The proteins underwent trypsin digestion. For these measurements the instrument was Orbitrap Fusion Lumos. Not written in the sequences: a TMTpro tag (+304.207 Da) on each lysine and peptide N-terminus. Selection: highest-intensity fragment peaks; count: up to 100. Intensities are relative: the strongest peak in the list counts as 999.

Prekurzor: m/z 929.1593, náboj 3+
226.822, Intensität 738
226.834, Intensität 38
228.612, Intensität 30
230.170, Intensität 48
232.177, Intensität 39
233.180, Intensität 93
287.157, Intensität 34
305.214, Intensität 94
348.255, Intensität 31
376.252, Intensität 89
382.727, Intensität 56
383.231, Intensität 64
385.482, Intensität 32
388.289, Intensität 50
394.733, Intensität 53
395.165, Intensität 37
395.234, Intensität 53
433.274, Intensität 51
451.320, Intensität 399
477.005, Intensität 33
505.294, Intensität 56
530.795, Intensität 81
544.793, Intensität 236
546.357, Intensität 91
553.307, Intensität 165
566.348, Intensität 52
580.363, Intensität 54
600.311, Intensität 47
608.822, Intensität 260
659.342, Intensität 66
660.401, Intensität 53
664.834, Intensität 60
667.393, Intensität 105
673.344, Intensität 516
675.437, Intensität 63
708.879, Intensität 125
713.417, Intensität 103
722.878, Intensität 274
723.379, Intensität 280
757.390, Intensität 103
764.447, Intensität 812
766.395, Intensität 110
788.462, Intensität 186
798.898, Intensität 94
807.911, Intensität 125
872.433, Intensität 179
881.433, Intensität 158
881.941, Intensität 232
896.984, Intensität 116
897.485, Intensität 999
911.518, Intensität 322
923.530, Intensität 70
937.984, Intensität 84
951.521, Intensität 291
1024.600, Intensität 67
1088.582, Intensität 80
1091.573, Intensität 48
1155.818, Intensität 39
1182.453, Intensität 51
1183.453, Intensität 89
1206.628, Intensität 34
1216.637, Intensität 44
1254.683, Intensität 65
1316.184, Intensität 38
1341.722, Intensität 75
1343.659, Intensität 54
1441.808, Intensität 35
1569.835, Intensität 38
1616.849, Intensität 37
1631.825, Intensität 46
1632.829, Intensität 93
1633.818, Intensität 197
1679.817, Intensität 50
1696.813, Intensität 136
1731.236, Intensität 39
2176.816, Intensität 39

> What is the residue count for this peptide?
A total of 19 residues.

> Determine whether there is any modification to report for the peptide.
No reportable modification.

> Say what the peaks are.
y1 451.320 | y2 580.363 | y3 667.393 | y4 764.447 | y4++ 382.727 | y5 911.518 | y6 1024.600 | y8 1254.683 | y9 1341.722 | y11 1569.835 | b2 433.274 | b3 546.357 | b4 660.401 | b5 788.462 | b6 951.521 | b7 1088.582 | b7++ 544.793 | b8 1216.637 | b8++ 608.822 | b9++ 673.344 | b10++ 722.878 | b11++ 766.395 | b12 1632.829 | b13++ 881.433 | b14++ 937.984 | b8-NH3++ 600.311 | b9-NH3++ 664.834 | b11-H2O++ 757.390 | b12-H2O++ 807.911 | b13-H2O++ 872.433 | a6 923.530 | int. HQE 395.165 | whole tag 305.214 | b10++ isotope 723.379 | b13++ isotope 881.941

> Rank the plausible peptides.
GALNQYHQEVSTEIFPSEK
Conf.: high, 99%

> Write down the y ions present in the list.
y1, y2, y3, y4, y5, y6, y8, y9 and y11.

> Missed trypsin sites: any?
None were missed.

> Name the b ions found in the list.
b2, b3, b4, b5, b6, b7, b8, b9, b10, b11, b12, b13 and b14.